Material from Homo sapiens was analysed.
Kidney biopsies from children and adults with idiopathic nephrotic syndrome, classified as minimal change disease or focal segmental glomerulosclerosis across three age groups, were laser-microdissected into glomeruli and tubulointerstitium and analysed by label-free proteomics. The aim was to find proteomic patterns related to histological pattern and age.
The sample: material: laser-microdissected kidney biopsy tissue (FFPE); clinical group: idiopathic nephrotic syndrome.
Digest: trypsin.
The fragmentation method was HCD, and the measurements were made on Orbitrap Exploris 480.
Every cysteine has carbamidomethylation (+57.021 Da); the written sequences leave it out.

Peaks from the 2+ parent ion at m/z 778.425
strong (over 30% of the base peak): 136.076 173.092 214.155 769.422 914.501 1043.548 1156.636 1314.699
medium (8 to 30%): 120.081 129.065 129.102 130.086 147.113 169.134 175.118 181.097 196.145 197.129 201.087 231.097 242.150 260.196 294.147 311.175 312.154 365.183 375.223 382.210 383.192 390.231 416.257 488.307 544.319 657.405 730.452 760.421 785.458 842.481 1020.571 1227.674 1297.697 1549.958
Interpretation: QISALEEQLQQIR
Confidence: very high, 99%
Modifications: none
Molecular formula: C66H114N20O23
Bond coverage: 10 of 12
Source protein: Keratin, type I cytoskeletal 10 (KRT10, P13645)
Taxon: Homo sapiens
Observed mass: 1554.835 Da
Peak annotations: 175.118 (y1), 416.257 (y3), 544.319 (y4), 657.405 (y5), 785.458 (y6), 914.501 (y7), 1043.548 (y8), 1156.636 (y9), 1227.674 (y10), 1314.699 (y11), 242.150 (b2), 1297.697 (y11-NH3), 311.175 (b3-H2O), 312.154 (b3-NH3), 382.210 (b4-H2O), 383.192 (b4-NH3), 214.155 (a2), 769.422 (parent-H2O++)